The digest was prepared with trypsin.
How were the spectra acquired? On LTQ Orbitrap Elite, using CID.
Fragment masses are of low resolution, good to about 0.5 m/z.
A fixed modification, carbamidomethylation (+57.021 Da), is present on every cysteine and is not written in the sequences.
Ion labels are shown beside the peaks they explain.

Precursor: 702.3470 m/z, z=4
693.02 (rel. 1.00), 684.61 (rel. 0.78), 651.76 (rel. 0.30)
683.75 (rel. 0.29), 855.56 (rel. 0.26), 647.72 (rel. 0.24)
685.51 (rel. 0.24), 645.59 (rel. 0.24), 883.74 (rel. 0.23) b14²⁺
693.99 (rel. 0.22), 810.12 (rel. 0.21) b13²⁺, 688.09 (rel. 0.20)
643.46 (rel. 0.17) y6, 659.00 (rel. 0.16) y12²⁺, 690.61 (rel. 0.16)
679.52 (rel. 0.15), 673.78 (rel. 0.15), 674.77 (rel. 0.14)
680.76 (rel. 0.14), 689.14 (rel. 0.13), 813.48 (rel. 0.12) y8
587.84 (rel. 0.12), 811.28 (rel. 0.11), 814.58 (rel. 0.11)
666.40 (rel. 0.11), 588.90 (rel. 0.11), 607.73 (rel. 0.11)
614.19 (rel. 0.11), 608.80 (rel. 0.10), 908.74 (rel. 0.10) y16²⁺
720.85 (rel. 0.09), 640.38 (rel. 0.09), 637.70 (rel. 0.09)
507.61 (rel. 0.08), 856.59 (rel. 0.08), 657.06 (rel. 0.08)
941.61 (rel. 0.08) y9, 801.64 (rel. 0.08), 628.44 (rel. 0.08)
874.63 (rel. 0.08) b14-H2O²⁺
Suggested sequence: SDFRVHTFQEEIEFVQGLNHSTGK as its M+1 isotope
Confidence: fair, 80%
Lower-ranked matches: -
Observed mass: 2805.359 Da (M+1 peak)